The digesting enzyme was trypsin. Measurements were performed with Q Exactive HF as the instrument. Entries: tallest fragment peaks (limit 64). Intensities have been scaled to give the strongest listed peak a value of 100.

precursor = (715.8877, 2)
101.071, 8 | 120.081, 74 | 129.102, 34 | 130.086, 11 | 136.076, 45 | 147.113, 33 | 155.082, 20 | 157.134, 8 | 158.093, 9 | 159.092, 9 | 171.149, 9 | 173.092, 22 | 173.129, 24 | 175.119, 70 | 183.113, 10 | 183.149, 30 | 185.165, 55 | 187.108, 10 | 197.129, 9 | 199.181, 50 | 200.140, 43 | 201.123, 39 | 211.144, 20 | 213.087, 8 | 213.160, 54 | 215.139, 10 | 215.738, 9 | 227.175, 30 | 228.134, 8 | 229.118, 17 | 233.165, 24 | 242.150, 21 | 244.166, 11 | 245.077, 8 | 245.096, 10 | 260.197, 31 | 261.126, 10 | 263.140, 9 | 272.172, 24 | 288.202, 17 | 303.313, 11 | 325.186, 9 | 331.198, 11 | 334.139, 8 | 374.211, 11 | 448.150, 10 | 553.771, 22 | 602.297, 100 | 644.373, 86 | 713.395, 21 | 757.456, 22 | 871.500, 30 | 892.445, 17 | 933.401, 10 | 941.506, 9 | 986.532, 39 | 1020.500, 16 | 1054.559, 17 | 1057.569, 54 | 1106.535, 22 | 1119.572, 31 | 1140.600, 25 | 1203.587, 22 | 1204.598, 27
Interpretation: LLM(ox)ADNIGEAVLR - secure, 99%
Mods: oxidation on M3; Formula: C61H107N17O20S; Calculated mass: 1429.7599 Da; Mass error: +0.7 ppm; Intensity explained: 30%; Observed mass: 1429.761 Da
Annotation:
ion	m/z
y(1)-NH3	158.093
y(1)	175.119
a(2)	199.181
b(2)	227.175
y(2)	288.202
b(3)	374.211
internal M(ox)ADN	448.150
y(6)	644.373
y(7)	757.456
y(8)	871.500
y(9)	986.532
y(10)	1057.569
y(11)-CH4SO	1140.600
y(11)	1204.598
Probably co-isolated: LVVVQDFAVESPK (2+, m/z 715.90): y(1) 147.113, b(2) 213.160, y(2) 244.166, y(3) 331.198, y(8) 892.445, y(9) 1020.500, y(10) 1119.572